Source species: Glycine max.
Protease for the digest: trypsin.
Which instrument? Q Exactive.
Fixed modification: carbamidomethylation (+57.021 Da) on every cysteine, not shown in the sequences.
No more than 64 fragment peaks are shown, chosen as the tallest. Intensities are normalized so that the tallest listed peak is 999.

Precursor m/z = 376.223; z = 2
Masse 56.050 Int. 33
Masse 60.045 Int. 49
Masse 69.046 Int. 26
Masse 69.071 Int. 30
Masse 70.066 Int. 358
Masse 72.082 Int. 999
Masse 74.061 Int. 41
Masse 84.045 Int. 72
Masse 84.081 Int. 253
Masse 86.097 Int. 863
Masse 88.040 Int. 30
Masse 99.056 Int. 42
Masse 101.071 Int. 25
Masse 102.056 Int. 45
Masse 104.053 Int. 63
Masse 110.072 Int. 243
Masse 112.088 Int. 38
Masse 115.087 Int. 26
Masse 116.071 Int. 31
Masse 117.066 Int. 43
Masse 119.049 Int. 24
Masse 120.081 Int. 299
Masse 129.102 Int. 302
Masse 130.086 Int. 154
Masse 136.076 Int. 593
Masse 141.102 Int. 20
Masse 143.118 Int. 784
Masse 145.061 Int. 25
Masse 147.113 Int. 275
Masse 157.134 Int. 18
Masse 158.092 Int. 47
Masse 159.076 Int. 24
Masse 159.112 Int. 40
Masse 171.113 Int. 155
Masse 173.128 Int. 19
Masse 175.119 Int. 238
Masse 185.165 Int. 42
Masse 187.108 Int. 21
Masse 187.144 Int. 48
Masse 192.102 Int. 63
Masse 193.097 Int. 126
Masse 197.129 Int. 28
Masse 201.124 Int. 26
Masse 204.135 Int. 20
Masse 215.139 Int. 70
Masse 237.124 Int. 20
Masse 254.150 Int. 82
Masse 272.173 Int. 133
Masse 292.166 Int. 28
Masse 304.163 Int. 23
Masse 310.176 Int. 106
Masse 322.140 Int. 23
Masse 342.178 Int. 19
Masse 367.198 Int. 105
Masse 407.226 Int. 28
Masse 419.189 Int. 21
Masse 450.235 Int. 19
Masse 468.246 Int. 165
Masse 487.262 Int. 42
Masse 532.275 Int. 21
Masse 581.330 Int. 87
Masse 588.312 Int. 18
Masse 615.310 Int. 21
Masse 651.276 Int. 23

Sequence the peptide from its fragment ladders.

The neutral mass calculated from the precursor m/z 376.223 and charge 2+ is 750.431 Da.

y series (read from the C-terminus; start 19.018, water plus a proton):
y1 147.113: +128.095 = K
y2 310.176: +163.063 = Y
y3 367.198: +57.022 = G
y4 468.246: +101.048 = T
y5 581.330: +113.084 = L/I
Interval from the last y ion to the full peptide (MH+): 170.11 = a gap consistent with A + V, or G + L/I

Combined: {170.11}LTGYK. These steps give only the mass of each gap. Any L could be I.

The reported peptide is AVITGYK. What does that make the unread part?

170.11 = AV (calculated 170.106)
The peptide's calculated mass is 750.428 Da.

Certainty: confident, 98%
Assignments: [(147.113, "y1+"), (310.176, "y2+"), (367.198, "y3+"), (468.246, "y4+"), (581.330, "y5+"), (171.113, "b2+"), (129.102, "y1-H2O+"), (130.086, "y1-NH3+"), (292.166, "y2-H2O+"), (450.235, "y4-H2O+"), (143.118, "a2+"), (159.076, "TG internal"), (187.144, "IT-CO internal"), (197.129, "IT-H2O internal"), (215.139, "IT internal"), (322.140, "TGY internal"), (72.082, "immonium V"), (74.061, "immonium T"), (84.081, "immonium K-NH3"), (86.097, "immonium L/I"), (136.076, "immonium Y")]